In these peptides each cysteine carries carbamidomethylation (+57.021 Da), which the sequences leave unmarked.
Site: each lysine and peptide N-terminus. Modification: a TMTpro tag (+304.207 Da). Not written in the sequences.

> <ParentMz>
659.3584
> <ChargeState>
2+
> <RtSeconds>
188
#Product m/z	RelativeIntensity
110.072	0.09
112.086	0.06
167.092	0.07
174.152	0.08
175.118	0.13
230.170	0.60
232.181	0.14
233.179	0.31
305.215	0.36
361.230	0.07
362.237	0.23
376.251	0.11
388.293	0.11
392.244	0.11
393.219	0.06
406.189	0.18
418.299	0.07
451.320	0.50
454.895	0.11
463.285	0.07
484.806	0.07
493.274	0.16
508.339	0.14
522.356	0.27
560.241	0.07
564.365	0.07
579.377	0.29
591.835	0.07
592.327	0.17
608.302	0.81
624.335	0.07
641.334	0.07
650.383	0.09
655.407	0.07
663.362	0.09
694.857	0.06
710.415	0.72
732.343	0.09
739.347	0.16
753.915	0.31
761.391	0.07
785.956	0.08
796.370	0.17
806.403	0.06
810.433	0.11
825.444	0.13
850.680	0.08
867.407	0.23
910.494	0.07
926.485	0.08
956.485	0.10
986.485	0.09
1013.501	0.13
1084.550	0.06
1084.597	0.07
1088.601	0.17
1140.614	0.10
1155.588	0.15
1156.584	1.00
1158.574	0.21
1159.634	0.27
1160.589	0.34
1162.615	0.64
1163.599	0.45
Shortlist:
1. GMDMGAK, 0.99
Mods: only the fixed ones
Molecular formula: C43[13C]14H98N10[15N]4O16S2
Theoretical neutral mass: 1316.7078 Da
Mass error: -4.2 ppm
Matched intensity: 34%
Order taken from the database: none
Peak labels:
451.320: y1
522.356: y2
579.377: y3
710.415: y4
825.444: y5
956.485: y6
362.237: b1
493.274: b2
608.302: b3
739.347: b4
796.370: b5
867.407: b6
305.215: intact tag

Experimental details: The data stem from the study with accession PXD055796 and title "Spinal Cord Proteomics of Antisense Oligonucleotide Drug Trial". The biological material was derived from Homo sapiens. Experimental condition: run type: fraction series; material: spinal cord tissue; extract: high-pH reversed-phase peptide fraction; fraction: 86. Proteins were proteolysed with trypsin. The spectra come from Orbitrap Astral, and fragmentation was by HCD.